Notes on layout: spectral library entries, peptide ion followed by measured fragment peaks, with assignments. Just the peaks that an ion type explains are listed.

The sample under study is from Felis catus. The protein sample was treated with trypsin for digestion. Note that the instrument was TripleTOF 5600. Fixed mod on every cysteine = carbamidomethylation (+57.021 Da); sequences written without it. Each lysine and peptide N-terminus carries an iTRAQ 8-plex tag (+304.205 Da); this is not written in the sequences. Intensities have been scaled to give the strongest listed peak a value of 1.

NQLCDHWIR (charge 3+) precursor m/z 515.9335
110.072; 0.36 <imm. H> / 133.044; 0.09 <imm. C(cam)> /
159.091; 0.12 <imm. W> / 175.120; 0.43 <y_1+> /
225.099; 0.09 <internal DH-CO> / 253.096; 0.17 <internal DH> /
288.207; 0.21 <y_2+> / 391.263; 0.09 <a_1+> /
413.123; 0.20 <internal CDH> / 419.257; 1.00 <b_1+> /
457.259; 0.09 <y_3-NH3+> / 474.286; 0.49 <y_3+> /
519.321; 0.11 <a_2+> / 530.280; 0.09 <b_2-NH3+> /
547.312; 0.55 <b_2+> / 594.315; 0.07 <y_4-NH3+> /
611.338; 0.75 <y_4+> / 726.365; 0.16 <y_5+> /
868.380; 0.07 <y_6-H2O+> / 886.384; 0.27 <y_6+> /
999.498; 0.10 <y_7+>
Estimated confidence: 99%

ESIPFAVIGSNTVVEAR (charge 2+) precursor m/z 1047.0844
175.118; 0.06 <y_1+> / 246.154; 0.09 <y_2+> /
415.230; 0.04 <internal PFAV> / 434.251; 0.37 <b_1+> /
503.268; 0.13 <b_2-H2O+> / 521.284; 0.34 <b_2+> /
606.373; 0.16 <a_3+> / 616.367; 0.13 <b_3-H2O+> /
634.370; 0.46 <b_3+> / 875.460; 0.04 <y_8+> /
932.476; 0.07 <y_9+> / 949.521; 0.06 <b_6+> /
1144.632; 0.06 <y_11+> / 1161.680; 0.04 <b_8+> /
1215.663; 0.09 <y_12+> / 1459.811; 1.00 <y_14+>
Estimated confidence: 99%

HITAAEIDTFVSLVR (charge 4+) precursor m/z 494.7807
175.121; 0.58 <y_1+> / 305.212; 0.63 <tag ion> /
319.705; 0.44 <b_3-H2O++> / 328.712; 0.50 <b_3++> /
414.273; 0.69 <a_1+> / 442.265; 0.83 <b_1+> /
474.301; 1.00 <y_4+> / 573.371; 0.75 <y_5+> /
727.435; 0.50 <b_4+> / 798.479; 0.50 <b_5+> /
927.512; 0.42 <b_6+>
Estimated confidence: 99%